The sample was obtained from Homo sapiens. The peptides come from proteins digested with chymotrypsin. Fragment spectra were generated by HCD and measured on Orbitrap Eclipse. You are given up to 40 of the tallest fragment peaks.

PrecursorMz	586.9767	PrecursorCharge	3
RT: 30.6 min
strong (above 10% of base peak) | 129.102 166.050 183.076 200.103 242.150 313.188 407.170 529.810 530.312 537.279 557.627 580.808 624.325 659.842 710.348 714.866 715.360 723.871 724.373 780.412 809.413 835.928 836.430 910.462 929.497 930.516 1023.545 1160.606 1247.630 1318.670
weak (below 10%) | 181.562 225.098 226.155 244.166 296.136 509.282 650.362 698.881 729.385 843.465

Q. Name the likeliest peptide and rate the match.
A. AQIQASHITVERKDY - 99%

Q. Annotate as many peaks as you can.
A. b2-NH3 (183.076); b2 (200.103); internal SH (225.098); internal QI (242.150); internal ASH (296.136); b3 (313.188); y9++ (580.808); y10++ (624.325); y11++ (659.842); y5 (710.348); y12-H2O++ (714.866); y12-NH3++ (715.360); y12++ (723.871); y12++ iso1 (724.373); y13++ (780.412); y6 (809.413); y14-NH3++ (835.928); y14-NH3++ iso1 (836.430); y7 (910.462); y8 (1023.545); y9 (1160.606); y10 (1247.630); y11 (1318.670)

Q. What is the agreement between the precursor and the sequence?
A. Theory gives m/z 586.9760; the error is then +1.3 ppm.

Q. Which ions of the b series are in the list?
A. b2 and b3.

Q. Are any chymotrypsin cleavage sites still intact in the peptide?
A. No missed cleavages.